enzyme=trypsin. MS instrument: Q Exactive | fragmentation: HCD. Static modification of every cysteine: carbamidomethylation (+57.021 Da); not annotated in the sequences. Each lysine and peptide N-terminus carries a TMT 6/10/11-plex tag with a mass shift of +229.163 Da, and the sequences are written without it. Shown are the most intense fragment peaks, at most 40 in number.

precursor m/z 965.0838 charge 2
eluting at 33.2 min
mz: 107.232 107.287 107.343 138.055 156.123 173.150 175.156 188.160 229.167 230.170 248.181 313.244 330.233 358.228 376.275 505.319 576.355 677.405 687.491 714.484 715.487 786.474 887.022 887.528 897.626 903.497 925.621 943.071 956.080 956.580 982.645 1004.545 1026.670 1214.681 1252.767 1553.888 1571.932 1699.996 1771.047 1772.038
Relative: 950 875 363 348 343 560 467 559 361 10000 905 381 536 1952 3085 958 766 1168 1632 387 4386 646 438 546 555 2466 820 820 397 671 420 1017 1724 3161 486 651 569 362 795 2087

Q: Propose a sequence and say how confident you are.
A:
1) QKPITPETAEK	confident

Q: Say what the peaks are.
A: 230.170 [cleaved tag], 715.487 [b2], 1214.681 [y9], 376.275 [y1], 903.497 [y6], 358.228 [b1], 1026.670 [b5], 687.491 [a2], 677.405 [y4], 1004.545 [y7], 505.319 [y2], 925.621 [b4], 576.355 [y3], 956.580 [precursor-H2O 2+ isotope], 1553.888 [b10], 786.474 [y10 2+], 1571.932 [y10], 897.626 [a4], 330.233 [a1], 1252.767 [b7], 956.080 [precursor-H2O 2+]

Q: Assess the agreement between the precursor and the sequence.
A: The calculated m/z is 965.0848, so the error is -1.1 ppm.

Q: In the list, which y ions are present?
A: y1, y2, y3, y4, y6, y7, y9 and y10.